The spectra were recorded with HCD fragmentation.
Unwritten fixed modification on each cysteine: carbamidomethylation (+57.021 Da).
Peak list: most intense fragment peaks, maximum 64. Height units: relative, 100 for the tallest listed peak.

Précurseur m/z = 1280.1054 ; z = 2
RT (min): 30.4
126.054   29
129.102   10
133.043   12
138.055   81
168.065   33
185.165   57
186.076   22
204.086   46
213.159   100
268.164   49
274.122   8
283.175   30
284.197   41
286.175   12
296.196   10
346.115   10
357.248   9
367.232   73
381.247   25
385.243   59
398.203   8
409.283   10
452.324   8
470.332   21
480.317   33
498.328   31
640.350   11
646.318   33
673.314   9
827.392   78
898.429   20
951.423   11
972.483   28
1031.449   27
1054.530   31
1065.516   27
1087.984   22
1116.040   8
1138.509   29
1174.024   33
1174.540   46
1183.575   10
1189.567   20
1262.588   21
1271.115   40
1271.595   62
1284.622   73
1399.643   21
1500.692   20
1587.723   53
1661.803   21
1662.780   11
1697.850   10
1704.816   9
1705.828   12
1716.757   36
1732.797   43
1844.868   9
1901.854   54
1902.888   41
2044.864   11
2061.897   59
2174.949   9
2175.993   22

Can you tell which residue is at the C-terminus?
Y, tyrosine.

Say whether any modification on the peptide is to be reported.
No modification to report.

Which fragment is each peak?
673.314 -> y5 | 827.392 -> y7 | 898.429 -> y8 | 1054.530 -> y9 | 1183.575 -> y10 | 1284.622 -> y11 | 1399.643 -> y12 | 1500.692 -> y13 | 1587.723 -> y14 | 1716.757 -> y15 | 1901.854 -> y17 | 951.423 -> y17++ | 2061.897 -> y18 | 1031.449 -> y18++ | 2174.949 -> y19 | 1087.984 -> y19++ | 1138.509 -> y20++ | 1174.024 -> y21++ | 213.159 -> b2 | 284.197 -> b3 | 385.243 -> b4 | 498.328 -> b5 | 972.483 -> b9 | 1732.797 -> b16 | 1065.516 -> b20++ | 1116.040 -> b21++ | 1189.567 -> b22++ | 2044.864 -> y18-NH3 | 367.232 -> b4-H2O | 480.317 -> b5-H2O | 640.350 -> b6-H2O | 185.165 -> a2 | 357.248 -> a4 | 470.332 -> a5 | 1704.816 -> a16 | 1271.115 -> parent-H2O++ | 1271.595 -> parent-NH3++ | 268.164 -> int LAT-H2O | 274.122 -> int LC | 283.175 -> int PGK | 286.175 -> int LAT | 346.115 -> int CGQ | 398.203 -> int PGKD | 646.318 -> int PGKDTF | 133.043 -> immonium C(cam) | 1705.828 -> a16 isotope

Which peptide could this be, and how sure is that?
VLATLCGQESTDTERAPGKDTFY
Certainty: almost certain

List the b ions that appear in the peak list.
b2, b3, b4, b5, b9, b16, b20, b21 and b22.